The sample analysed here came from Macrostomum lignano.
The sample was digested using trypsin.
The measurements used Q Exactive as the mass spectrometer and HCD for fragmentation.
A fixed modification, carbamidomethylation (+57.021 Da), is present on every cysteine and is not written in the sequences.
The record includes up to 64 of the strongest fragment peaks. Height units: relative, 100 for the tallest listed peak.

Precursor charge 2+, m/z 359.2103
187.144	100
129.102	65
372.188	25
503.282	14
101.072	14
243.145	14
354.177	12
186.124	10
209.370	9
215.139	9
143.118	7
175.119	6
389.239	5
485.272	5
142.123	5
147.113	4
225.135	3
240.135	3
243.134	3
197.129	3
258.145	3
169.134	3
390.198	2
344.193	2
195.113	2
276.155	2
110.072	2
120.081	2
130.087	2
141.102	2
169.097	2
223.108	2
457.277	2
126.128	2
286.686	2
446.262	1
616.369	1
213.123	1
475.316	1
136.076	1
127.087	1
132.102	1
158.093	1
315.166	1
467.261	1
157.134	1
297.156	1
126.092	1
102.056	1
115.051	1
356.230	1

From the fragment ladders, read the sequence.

The 2+ precursor ion, m/z 359.2103, has neutral mass 716.406 Da.

The y series goes from the C-terminus, and its starting value is water plus a proton (19.018):
y1 132.102: +113.084 = L/I
y3 389.239: +257.137 = a gap, perhaps E + K, or R + T
y4 446.262: +57.023 = G
y5 503.282: +57.020 = G
y6 616.369: +113.087 = L/I
From the final y ion to the full peptide (MH+): 101.04 = T

b ladder, read from the N-terminal end, beginning with a proton (1.007):
b2 215.139: +214.132 = a gap, perhaps L/I + T
b? 457.277: +242.138 = a gap, perhaps E + L/I, or K + N
Final b -> MH+ less water: 242.13 = a gap, perhaps E + L/I, or K + N

From b 457.277, y 389.239 and the neutral mass: 128.10 = K
From b 457.277, y 132.102 and the neutral mass: 129.04 = E

The matching sequence is TLGGKEI, which has a calculated mass of 716.407 Da. The ladders do not distinguish L from I.

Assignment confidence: high, 99%
Fragment annotation: a2 = 187.144; int(GGKE) = 372.188; y5 = 503.282; int(GGK) = 243.145; b2 = 215.139; y3 = 389.239; y5-H2O = 485.272; y2-H2O = 243.134; b2-H2O = 197.129; b5 = 457.277; y4 = 446.262; y6 = 616.369; y1 = 132.102; int(GKE) = 315.166; int(GKE-H2O) = 297.156; Imm-E = 102.056; int(LGGK) = 356.230